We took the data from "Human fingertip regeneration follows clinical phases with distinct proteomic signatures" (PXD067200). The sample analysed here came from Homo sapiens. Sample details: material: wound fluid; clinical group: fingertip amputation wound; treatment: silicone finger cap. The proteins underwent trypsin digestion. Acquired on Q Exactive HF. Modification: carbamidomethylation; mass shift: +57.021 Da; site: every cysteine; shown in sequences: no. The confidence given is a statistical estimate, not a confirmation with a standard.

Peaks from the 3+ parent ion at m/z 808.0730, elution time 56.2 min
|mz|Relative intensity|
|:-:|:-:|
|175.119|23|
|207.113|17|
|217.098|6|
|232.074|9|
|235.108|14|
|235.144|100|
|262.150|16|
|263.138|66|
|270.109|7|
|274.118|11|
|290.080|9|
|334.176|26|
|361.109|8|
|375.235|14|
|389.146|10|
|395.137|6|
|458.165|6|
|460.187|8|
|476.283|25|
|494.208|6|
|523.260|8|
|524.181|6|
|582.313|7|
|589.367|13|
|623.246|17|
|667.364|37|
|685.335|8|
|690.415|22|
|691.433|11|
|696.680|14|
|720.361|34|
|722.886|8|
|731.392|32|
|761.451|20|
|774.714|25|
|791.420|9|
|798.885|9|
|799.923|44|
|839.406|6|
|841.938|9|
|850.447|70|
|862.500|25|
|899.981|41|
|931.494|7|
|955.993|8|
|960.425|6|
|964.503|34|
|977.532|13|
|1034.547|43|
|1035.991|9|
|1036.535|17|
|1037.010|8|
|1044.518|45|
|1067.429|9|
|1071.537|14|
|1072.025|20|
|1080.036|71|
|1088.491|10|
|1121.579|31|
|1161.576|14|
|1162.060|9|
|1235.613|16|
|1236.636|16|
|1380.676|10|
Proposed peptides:
1) VYACEVTHQGLSSPVTK(+42.05)SFNR | 0.30
2) something unlisted | 0.70
Marked peaks: 175.119 y1; 523.260 y4; 1162.060 y20^2; 263.138 b2; 334.176 b3; 494.208 b4; 623.246 b5; 960.425 b8; 1088.491 b9; 722.886 y13-H2O^2; 791.420 y14-H2O^2; 841.938 y15-H2O^2; 955.993 y17-H2O^2; 1071.537 y19-H2O^2; 1072.025 y19-NH3^2; 235.144 a2; 389.146 CEV internal; 395.137 YAC internal; 460.187 ACEV internal; 524.181 YACE internal